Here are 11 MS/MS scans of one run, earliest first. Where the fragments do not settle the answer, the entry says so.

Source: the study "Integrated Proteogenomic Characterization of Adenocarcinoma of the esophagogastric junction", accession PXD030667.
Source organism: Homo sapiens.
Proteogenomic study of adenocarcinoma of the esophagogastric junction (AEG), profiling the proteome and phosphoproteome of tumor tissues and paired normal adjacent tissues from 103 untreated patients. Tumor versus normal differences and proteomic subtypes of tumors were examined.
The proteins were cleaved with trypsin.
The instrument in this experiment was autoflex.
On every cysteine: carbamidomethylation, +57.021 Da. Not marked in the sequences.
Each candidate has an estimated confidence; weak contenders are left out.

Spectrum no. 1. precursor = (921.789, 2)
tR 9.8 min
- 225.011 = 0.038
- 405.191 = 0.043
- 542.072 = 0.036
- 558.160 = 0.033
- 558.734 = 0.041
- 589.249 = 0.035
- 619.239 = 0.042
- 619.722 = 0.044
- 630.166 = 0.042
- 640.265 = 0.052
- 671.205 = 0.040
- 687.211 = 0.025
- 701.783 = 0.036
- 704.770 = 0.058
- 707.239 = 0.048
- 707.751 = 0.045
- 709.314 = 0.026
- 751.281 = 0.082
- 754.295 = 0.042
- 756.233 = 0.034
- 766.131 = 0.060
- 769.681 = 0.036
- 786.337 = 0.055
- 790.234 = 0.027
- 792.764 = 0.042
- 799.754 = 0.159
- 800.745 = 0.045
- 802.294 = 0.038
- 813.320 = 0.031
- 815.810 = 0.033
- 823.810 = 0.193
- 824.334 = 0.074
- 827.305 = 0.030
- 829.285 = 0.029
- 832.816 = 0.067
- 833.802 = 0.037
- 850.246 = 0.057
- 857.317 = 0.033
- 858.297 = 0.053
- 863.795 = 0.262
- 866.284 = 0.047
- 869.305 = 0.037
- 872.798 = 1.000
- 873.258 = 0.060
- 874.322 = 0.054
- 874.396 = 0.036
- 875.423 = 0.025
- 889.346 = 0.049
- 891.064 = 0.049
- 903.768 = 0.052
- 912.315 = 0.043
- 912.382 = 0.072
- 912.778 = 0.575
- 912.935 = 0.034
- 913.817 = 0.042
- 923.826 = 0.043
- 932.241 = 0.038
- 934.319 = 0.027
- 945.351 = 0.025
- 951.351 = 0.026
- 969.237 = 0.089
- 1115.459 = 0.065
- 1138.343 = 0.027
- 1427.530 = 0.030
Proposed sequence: EDSPERCS(ph)DS(ph)DEEK [90%]
Modified residues: phosphorylation on S8 and phosphorylation on S10
Fragment annotation:
ion	m/z
y3	405.191
y5-H3PO4	589.249
y5	687.211
y11-H3PO4²⁺	707.239
y11²⁺	756.233
y12²⁺	799.754
parent-H3PO4²⁺	872.798
b7	874.322
parent-H2O²⁺	912.778
y7	969.237
b9-H2O	1138.343

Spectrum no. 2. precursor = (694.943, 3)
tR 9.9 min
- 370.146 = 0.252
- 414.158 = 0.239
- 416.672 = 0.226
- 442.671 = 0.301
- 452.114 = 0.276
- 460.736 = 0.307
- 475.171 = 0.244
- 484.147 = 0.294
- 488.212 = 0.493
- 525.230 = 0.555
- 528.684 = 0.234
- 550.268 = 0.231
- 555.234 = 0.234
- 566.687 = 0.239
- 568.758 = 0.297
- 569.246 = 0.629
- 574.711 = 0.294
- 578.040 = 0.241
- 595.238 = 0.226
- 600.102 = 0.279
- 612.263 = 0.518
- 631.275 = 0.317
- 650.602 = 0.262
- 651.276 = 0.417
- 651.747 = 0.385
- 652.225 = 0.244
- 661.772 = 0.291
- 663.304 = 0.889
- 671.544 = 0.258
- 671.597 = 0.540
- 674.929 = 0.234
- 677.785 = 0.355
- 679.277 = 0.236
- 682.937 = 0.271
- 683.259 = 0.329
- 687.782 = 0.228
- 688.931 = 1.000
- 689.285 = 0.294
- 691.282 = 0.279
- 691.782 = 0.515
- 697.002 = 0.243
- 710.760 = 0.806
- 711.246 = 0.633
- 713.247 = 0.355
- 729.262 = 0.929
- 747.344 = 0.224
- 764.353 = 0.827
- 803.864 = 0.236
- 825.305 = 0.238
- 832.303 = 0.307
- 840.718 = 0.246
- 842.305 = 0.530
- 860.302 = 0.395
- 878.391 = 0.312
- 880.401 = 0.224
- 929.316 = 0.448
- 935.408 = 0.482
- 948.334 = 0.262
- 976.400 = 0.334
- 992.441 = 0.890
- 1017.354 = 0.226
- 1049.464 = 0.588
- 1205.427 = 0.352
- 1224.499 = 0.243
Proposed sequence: KMS(ph)GGSTMSSGGGNTNNSNSK [75%]; KMSGGS(ph)TMSSGGGNTNNSNSK [15%]
Fragment annotation (top candidate):
ion	m/z
y10-NH3²⁺	488.212
y11²⁺	525.230
y12²⁺	568.758
b12²⁺	574.711
y13²⁺	612.263
b7-H3PO4	631.275
b15-H3PO4²⁺	661.772
y6	663.304
y14²⁺	677.785
parent-H2O³⁺	688.931
b15²⁺	710.760
b7-H2O	711.246
b7	729.262
y7	764.353
a8	832.303
b8-H2O	842.305
b8	860.302
y8	878.391
b9-H2O	929.316
y9	935.408
y10	992.441
b10-NH3	1017.354
y11	1049.464
b13	1205.427

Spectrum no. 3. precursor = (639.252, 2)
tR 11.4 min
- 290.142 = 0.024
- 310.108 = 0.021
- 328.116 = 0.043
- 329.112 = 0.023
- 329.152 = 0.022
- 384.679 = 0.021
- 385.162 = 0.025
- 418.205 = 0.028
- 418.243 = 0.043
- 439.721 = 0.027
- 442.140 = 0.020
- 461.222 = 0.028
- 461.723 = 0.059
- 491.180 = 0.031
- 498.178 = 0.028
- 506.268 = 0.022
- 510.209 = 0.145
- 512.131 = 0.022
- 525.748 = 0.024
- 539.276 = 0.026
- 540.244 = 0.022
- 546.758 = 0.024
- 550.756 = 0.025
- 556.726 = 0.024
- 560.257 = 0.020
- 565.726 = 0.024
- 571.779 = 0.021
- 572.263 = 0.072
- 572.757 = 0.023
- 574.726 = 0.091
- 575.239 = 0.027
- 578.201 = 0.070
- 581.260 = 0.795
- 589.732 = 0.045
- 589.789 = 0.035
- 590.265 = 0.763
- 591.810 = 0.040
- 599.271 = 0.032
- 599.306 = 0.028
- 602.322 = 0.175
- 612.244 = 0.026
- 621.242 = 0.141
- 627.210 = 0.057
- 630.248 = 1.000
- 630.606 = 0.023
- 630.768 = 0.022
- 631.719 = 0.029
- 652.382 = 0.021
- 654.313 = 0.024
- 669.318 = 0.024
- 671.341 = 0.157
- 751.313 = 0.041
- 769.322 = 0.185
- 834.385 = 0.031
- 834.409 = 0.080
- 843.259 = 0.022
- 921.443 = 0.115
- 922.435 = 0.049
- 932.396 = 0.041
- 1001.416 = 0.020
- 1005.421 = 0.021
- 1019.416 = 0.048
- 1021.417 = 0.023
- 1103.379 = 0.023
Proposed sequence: EESYS(ph)PSKDR [99%]
Modified residues: phosphorylation on S5
Fragment annotation:
ion	m/z
y2	290.142
b3-H2O	328.116
y6²⁺	385.162
y3	418.243
y8-H3PO4²⁺	461.222
b4-H2O	491.180
y8²⁺	510.209
y9-H3PO4²⁺	525.748
y9-H2O²⁺	565.726
y9²⁺	574.726
b5-H3PO4	578.201
parent-H3PO4²⁺	590.265
y5	602.322
parent-H2O²⁺	630.248
y6-H3PO4	671.341
y6-H2O	751.313
y6	769.322
y7-H3PO4	834.409
y8-H3PO4	921.443
y7	932.396
y8-H2O	1001.416
b9-H3PO4	1005.421
y8	1019.416
b9	1103.379

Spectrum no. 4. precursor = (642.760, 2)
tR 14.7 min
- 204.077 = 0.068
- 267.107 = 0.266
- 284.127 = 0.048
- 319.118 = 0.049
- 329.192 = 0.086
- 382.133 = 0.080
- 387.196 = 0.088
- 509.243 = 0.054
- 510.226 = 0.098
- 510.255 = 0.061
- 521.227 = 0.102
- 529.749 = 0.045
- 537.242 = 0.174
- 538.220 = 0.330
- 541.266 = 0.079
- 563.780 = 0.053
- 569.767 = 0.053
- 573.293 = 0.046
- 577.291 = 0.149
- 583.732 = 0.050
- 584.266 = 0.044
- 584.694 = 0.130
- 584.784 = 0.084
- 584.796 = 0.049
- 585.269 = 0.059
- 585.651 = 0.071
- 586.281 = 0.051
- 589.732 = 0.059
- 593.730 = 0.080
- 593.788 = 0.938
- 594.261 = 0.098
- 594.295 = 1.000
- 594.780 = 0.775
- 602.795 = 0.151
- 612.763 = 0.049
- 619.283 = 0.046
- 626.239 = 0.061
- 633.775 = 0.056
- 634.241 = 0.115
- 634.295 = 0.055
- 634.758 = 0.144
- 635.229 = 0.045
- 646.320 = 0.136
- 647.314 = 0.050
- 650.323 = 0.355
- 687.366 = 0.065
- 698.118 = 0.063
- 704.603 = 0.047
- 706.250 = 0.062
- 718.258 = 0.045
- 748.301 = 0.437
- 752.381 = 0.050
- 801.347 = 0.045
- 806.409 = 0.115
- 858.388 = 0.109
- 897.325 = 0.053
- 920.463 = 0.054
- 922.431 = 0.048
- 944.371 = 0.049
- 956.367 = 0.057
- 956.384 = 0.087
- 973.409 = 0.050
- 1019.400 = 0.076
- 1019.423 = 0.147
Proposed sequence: EHNGVPPS(ph)PDR [90%]
Modified residues: phosphorylation on S8
Fragment annotation:
ion	m/z
b2	267.107
y3	387.196
a5	509.243
b5	537.242
parent-H3PO4²⁺	593.788
parent-H3PO4²⁺ isotope	594.295
parent-H2O²⁺	633.775
b6	634.295
y6-H3PO4	650.323
y6	748.301
y8-H3PO4	806.409
y9-H3PO4	920.463

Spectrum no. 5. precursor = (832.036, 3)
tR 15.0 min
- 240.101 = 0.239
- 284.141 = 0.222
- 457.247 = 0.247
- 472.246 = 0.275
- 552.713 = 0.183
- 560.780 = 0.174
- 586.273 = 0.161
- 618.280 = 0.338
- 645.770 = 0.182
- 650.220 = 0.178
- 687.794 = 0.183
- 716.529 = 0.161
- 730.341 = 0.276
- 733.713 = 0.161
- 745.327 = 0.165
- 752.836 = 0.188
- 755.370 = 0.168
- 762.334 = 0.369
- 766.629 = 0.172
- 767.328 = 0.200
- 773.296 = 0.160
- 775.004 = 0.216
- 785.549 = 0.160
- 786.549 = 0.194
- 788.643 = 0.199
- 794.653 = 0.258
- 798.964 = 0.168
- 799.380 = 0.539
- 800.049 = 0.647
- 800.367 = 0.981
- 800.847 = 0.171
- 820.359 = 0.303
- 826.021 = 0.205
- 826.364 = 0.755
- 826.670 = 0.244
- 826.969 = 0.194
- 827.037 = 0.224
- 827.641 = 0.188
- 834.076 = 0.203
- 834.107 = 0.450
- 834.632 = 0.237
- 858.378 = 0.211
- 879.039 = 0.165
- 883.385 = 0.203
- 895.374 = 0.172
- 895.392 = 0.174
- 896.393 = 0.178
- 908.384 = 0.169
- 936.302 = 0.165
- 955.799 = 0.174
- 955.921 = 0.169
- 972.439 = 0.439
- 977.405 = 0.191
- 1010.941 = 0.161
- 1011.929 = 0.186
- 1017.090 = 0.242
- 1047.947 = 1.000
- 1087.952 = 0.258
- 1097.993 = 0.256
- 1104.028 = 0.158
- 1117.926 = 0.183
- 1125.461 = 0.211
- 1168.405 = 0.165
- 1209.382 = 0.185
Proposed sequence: ATQVGEKT(ph)PKDESANQEEPEAR [80%]; AT(ph)QVGEKTPKDESANQEEPEAR [5%]
Fragment annotation (top candidate):
ion	m/z
b5	457.247
y4	472.246
b10²⁺	560.780
b6	586.273
b11²⁺	618.280
y12²⁺	687.794
y6	730.341
b14-H2O²⁺	752.836
parent-H3PO4³⁺	799.380
y14²⁺	800.367
parent-H2O³⁺	826.021
parent-NH3³⁺	826.364
y7	858.378
b8	895.392
b8 isotope	896.393
y8	972.439
y17-NH3²⁺	1010.941
b18²⁺	1011.929
y18²⁺	1047.947

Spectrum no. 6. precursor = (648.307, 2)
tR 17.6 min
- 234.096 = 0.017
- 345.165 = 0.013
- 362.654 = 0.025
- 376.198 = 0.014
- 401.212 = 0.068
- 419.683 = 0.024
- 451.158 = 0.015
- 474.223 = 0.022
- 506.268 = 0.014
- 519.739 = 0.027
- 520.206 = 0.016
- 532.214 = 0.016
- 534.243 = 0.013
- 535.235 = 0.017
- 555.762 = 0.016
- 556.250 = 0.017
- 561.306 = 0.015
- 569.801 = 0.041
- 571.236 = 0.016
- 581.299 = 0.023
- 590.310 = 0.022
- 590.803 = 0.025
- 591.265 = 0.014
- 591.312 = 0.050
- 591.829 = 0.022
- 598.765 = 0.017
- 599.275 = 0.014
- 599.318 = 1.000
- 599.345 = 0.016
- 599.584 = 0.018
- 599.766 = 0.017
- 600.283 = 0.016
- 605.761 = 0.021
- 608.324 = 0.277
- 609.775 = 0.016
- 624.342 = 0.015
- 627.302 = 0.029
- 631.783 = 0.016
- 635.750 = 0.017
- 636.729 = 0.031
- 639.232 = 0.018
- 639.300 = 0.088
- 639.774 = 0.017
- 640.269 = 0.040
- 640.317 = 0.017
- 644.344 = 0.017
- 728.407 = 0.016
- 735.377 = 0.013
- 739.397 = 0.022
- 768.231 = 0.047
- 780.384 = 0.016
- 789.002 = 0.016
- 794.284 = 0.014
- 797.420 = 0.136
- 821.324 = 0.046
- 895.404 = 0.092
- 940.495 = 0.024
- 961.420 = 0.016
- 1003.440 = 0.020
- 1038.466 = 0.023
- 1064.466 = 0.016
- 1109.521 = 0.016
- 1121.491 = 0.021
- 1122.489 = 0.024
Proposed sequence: SVASLNRS(ph)PER [99%]
Modified residues: phosphorylation on S8
Fragment annotation:
ion	m/z
y5²⁺	362.654
y3	401.212
y6²⁺	419.683
y9-H3PO4²⁺	506.268
y8²⁺	519.739
parent-H3PO4²⁺	599.318
parent-H2O²⁺	639.300
b7	728.407
b8-H3PO4	797.420
y6-NH3	821.324
b8	895.404
y8-H3PO4	940.495
y8	1038.466
y9	1109.521
b10	1121.491
b10 isotope	1122.489

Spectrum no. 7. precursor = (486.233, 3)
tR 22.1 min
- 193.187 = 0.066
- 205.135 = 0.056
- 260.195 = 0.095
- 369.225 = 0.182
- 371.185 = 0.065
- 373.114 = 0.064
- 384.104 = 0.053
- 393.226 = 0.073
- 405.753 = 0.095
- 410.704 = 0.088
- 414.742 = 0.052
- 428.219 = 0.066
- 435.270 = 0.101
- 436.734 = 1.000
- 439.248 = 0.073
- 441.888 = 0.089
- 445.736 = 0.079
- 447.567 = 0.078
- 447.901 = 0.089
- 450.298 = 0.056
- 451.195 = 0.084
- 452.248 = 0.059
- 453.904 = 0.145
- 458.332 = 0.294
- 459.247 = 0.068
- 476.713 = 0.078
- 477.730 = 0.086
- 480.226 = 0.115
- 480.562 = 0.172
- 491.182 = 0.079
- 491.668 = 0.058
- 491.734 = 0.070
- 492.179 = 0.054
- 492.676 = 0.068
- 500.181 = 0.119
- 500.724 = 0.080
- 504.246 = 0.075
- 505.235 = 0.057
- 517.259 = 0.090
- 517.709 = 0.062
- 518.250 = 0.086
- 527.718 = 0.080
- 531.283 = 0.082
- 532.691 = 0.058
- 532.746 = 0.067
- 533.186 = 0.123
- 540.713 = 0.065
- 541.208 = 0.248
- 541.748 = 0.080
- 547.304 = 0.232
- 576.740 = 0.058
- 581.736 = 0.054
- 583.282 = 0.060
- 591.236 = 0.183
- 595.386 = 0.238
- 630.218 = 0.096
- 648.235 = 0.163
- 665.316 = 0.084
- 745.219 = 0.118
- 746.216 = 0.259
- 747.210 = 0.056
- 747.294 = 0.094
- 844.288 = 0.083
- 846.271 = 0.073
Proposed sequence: QHS(ph)SQDVHVVLK [55%]; QHSS(ph)QDVHVVLK [30%]
Fragment annotation (top candidate):
ion	m/z
y2	260.195
b6-H2O²⁺	373.114
internal-VHVV	435.270
b8-H3PO4²⁺	451.195
y4	458.332
parent-H2O³⁺	480.226
parent-NH3³⁺	480.562
b8-H2O²⁺	491.182
b8-NH3²⁺	491.668
b8²⁺	500.181
b9-H3PO4²⁺	500.724
b9-H2O²⁺	540.713
b9-NH3²⁺	541.208
y10-H3PO4²⁺	547.304
y5	595.386
b6-H2O	745.219
b6-NH3	746.216
b7-H2O	844.288

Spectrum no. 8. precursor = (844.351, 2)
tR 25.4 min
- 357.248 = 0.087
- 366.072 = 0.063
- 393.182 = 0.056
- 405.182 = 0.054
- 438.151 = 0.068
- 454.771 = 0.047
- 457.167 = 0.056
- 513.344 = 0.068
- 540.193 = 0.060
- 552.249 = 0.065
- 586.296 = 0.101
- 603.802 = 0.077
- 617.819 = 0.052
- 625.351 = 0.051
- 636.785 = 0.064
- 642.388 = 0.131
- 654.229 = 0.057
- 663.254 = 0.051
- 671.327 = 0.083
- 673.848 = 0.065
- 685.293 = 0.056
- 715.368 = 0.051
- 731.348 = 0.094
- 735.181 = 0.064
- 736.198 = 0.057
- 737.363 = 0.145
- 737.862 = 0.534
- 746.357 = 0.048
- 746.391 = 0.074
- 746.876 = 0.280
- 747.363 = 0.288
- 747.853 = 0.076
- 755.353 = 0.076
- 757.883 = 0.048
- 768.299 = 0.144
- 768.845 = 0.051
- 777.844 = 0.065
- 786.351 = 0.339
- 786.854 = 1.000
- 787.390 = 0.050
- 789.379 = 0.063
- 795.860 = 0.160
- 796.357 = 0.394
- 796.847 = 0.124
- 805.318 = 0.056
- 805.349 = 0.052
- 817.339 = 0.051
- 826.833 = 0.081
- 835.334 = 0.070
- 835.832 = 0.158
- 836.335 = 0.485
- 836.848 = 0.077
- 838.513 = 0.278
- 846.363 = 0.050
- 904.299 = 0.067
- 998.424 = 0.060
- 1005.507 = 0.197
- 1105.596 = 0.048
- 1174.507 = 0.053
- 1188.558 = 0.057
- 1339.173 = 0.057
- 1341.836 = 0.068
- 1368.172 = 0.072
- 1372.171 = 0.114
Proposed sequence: QEES(ph)ES(ph)PVERPLK [90%]
Modified residues: phosphorylation on S4 and phosphorylation on S6
Fragment annotation:
ion	m/z
y3	357.248
y4	513.344
y5	642.388
parent-H2O²⁺	835.334
parent-NH3²⁺	835.832
y7	838.513
y8	1005.507

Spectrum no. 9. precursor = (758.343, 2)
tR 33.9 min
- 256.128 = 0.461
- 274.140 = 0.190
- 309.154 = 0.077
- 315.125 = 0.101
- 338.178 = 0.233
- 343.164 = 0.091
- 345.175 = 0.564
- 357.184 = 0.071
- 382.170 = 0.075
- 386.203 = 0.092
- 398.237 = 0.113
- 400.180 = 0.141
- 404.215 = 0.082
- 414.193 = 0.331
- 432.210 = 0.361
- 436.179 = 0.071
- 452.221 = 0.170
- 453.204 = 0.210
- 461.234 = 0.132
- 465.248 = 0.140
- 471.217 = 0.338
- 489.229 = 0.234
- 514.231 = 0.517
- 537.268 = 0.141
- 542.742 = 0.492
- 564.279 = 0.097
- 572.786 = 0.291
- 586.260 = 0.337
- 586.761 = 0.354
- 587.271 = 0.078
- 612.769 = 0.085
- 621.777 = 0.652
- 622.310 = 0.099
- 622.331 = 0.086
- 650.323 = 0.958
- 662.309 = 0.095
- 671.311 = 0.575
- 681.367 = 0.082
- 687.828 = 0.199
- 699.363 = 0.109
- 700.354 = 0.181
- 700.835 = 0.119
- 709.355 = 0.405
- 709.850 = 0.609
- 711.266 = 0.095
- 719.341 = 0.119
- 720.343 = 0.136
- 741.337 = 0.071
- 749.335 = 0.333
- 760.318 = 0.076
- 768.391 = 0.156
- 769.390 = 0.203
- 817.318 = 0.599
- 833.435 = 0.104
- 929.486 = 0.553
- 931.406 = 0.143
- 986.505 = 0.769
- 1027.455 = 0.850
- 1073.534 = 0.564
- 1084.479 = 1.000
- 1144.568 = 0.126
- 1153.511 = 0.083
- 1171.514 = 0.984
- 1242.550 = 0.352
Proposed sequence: SSVASGPIS(ph)PTNYR [99%]
Modified residues: phosphorylation on S9
Fragment annotation:
ion	m/z
b3-H2O	256.128
b3	274.140
y2	338.178
b4	345.175
a5	404.215
b5-H2O	414.193
b5	432.210
y3	452.221
a6	461.234
y8-H3PO4²⁺	465.248
b6-H2O	471.217
b6	489.229
y8²⁺	514.231
y10-H3PO4²⁺	537.268
y9²⁺	542.742
y11-H3PO4²⁺	572.786
y10²⁺	586.260
y10²⁺ isotope	586.761
y11-H2O²⁺	612.769
y11²⁺	621.777
y12-H3PO4²⁺	622.331
y5	650.323
y12-H2O²⁺	662.309
y12²⁺	671.311
b8	699.363
parent-H3PO4²⁺	709.355
y6-H3PO4	719.341
parent-H2O²⁺	749.335
b9-H3PO4	768.391
y6	817.318
y8-H3PO4	929.486
y9-H3PO4	986.505
y8	1027.455
y10-H3PO4	1073.534
y9	1084.479
y11-H3PO4	1144.568
y10-H2O	1153.511
y10	1171.514
y11	1242.550

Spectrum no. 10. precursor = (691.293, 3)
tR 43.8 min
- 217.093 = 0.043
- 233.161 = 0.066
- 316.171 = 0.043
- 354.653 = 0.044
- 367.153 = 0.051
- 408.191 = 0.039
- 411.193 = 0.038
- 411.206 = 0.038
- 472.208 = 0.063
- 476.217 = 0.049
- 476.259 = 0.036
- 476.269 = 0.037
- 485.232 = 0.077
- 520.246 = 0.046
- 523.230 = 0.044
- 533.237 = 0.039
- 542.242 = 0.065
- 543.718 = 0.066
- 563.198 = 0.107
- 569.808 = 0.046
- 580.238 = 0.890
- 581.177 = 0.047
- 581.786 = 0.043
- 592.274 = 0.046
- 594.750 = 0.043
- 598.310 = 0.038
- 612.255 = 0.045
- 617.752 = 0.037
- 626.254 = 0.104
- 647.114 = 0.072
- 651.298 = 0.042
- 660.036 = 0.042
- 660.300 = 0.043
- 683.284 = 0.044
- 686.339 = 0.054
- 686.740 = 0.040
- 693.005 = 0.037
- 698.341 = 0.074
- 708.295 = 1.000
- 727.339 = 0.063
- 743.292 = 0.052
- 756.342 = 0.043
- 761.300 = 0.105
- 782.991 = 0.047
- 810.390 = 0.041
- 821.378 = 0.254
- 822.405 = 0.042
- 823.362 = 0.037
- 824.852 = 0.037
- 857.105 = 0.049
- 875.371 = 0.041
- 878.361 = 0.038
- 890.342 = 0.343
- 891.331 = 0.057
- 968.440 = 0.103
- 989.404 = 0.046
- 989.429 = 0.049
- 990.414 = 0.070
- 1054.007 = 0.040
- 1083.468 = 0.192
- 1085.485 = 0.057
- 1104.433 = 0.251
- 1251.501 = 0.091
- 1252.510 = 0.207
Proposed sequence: Y(ph)YRPTEVDFLQGDCTK [85%]; YY(ph)RPTEVDFLQGDCTK [15%]
Modified residues: phosphorylation on Y1
Fragment annotation (top candidate):
ion	m/z
y6²⁺	354.653
y3	408.191
y7²⁺	411.193
y8-NH3²⁺	476.217
y9-H2O²⁺	533.237
y9²⁺	542.242
b8-H2O²⁺	543.718
b3	563.198
y5	580.238
b9²⁺	626.254
y6	708.295
b5-H2O	743.292
b5	761.300
y7	821.378
b6	890.342
y8	968.440
b7	989.404
y9	1083.468
b8	1104.433
b9	1251.501

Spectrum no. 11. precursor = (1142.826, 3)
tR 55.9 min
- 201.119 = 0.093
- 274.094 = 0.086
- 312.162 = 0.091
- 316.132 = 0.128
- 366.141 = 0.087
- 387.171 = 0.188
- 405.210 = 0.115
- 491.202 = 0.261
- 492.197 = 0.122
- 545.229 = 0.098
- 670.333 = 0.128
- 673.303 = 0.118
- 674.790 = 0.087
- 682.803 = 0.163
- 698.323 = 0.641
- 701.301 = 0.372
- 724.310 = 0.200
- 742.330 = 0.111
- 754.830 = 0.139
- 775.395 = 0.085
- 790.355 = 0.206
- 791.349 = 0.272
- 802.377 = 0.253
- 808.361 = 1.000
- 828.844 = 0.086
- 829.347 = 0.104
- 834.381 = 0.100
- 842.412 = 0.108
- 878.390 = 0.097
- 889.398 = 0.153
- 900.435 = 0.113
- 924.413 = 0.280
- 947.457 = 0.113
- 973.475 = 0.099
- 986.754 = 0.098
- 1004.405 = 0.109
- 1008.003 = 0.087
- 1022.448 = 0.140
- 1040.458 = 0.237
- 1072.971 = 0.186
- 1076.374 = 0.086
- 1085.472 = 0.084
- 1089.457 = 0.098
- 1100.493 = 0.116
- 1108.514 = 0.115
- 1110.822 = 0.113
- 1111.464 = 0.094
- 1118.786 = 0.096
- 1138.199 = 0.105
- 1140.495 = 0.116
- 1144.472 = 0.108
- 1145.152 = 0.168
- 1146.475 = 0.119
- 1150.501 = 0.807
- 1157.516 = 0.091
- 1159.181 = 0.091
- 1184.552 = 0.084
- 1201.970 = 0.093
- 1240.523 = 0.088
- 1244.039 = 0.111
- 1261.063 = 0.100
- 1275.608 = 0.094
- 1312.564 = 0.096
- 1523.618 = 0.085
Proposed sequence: LYQSAGGMPGGMPGGFPGGGAPPSGGAS(ph)SGPTIEEVD [30%]; LYQSAGGMPGGMPGGFPGGGAPPSGGASS(ph)GPTIEEVD [25%]; something unlisted [45%]
Fragment annotation (top candidate):
ion	m/z
b3	405.210
b8-H2O	790.355
y7	802.377
b8	808.361
b12	1150.501